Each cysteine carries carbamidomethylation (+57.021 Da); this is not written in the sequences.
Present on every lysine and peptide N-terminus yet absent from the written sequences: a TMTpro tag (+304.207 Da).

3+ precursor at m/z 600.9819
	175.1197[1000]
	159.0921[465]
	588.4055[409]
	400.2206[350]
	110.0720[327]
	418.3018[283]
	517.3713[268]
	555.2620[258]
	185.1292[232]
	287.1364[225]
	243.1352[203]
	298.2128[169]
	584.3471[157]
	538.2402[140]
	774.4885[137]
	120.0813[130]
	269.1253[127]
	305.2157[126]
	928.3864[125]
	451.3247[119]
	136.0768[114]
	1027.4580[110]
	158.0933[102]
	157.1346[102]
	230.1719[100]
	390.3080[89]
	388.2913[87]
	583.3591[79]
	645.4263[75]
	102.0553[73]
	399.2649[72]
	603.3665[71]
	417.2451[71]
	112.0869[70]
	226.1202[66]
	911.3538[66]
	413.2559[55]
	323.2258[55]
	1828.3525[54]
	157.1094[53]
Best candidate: IVAWVEEDHREN
Assignment confidence: firm, 99%
Other possibilities: none
Modifications: only the fixed ones
Calculated monoisotopic mass: 1799.9127 Da
Intensity explained: 45%
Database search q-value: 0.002
Protein: Dixin (Dixdc1, Q80Y83)
Location: 700-711
Observed mass: 1799.924 Da
Stretches of unproven order: E6-D8, H9-N12
Annotated peaks: y4 at 555.2620; y7 at 928.3864; y8 at 1027.4580; b1 at 418.3018; b2 at 517.3713; b3 at 588.4055; b4 at 774.4885; y4-NH3 at 538.2402; y4-H2O++ at 269.1253; y7-NH3 at 911.3538; a1 at 390.3080; imm E at 102.0553; imm H at 110.0720; imm R-NH3 at 112.0869; imm W at 159.0921; intact tag at 305.2157

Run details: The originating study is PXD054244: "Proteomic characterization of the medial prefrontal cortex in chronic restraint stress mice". The sample originates from Mus musculus. Sample details: material: medial prefrontal cortex. Protease used: trypsin. Which instrument? Orbitrap Fusion Lumos.